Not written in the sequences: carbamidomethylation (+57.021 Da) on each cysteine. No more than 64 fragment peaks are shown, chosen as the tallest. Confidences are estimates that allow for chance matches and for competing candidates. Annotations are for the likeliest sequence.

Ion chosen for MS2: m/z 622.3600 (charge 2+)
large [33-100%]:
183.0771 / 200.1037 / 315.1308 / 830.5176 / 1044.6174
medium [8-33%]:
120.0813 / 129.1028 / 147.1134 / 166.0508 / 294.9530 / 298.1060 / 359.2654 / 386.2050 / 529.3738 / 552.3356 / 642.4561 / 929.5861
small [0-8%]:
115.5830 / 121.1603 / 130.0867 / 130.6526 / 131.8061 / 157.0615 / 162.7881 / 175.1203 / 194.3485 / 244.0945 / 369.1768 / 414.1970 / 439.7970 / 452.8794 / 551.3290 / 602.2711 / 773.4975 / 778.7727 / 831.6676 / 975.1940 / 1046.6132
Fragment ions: 129.1028 is y1-18; 130.0867 is y1-17; 147.1134 is y1; 183.0771 is b2-17; 200.1037 is b2; 244.0945 is int. QD; 298.1060 is b3-17; 315.1308 is b3; 359.2654 is y3; 386.2050 is a4; 414.1970 is b4; 529.3738 is y5; 642.4561 is y6; 773.4975 is y7; 830.5176 is y8; 929.5861 is y9; 1044.6174 is y10
Best hit: AQDVGMLGILVK
Confidence: confident, 99%
Mods: none
Monoisotopic mass: 1242.7006 Da
Cleavages seen: 8 of 11
Organism: Homo sapiens

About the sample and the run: The sample was prepared from Homo sapiens. Fragmentation = HCD.